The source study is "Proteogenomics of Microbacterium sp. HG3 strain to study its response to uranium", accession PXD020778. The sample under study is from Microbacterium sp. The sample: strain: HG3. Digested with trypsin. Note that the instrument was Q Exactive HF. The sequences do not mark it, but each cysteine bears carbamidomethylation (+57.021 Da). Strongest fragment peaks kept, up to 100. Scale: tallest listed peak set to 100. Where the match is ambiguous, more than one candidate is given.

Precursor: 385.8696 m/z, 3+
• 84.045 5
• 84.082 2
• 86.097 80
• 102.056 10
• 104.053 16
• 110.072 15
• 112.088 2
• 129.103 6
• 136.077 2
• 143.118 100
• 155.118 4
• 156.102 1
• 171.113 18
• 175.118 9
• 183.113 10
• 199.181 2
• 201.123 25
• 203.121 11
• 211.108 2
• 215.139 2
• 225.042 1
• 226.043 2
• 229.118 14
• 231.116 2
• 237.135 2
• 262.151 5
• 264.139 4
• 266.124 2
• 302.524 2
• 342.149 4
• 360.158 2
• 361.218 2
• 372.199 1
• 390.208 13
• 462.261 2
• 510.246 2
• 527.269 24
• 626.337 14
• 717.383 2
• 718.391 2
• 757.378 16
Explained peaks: {"143.118": "a2", "86.097": "immonium L/I", "201.123": "EV-CO internal", "527.269": "y4", "171.113": "b2", "104.053": "immonium M", "757.378": "y6", "110.072": "immonium H", "229.118": "EV internal", "626.337": "y5", "390.208": "y3", "203.121": "VM-CO internal", "102.056": "immonium E", "175.118": "y1", "84.045": "immonium E-H2O", "262.151": "y2", "342.149": "EVM-H2O internal", "264.139": "y4++", "231.116": "VM internal", "211.108": "EV-H2O internal", "266.124": "HQ internal", "360.158": "EVM internal", "237.135": "VH internal", "510.246": "y4-NH3", "112.088": "immonium R-NH3", "372.199": "y3-H2O"}
Peptide call: GLEVMVHQSR
Chance of being right: 99%
Modifications: none; Elemental formula: C48H82N16O15S; Observed mass: 1154.587 Da